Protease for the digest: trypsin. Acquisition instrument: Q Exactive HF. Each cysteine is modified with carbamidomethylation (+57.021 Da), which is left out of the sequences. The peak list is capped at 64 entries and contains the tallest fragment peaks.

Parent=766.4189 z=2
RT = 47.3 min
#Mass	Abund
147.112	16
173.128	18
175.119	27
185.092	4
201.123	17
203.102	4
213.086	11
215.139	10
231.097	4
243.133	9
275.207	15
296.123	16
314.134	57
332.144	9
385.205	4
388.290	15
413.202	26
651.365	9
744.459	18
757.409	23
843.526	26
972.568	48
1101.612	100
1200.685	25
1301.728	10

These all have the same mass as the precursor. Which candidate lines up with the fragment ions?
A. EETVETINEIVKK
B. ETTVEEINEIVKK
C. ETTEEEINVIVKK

Candidate B: ETTVEEINEIVKK. Matched b and y ions per candidate: 3 for A, 10 for B and 7 for C.

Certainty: 0.99
Ion assignments: 1101.612 y9, 314.134 b3-H2O, 972.568 y8, 413.202 b4-H2O, 843.526 y7, 1200.685 y10, 757.409 p-H2O^2+, 173.128 internal TV-CO, 201.123 internal TV, 147.112 y1, 275.207 y2, 213.086 b2-H2O, 215.139 internal EI-CO, 1301.728 y11, 243.133 internal EI, 651.365 y11^2+, 332.144 b3, 231.097 b2, 203.102 a2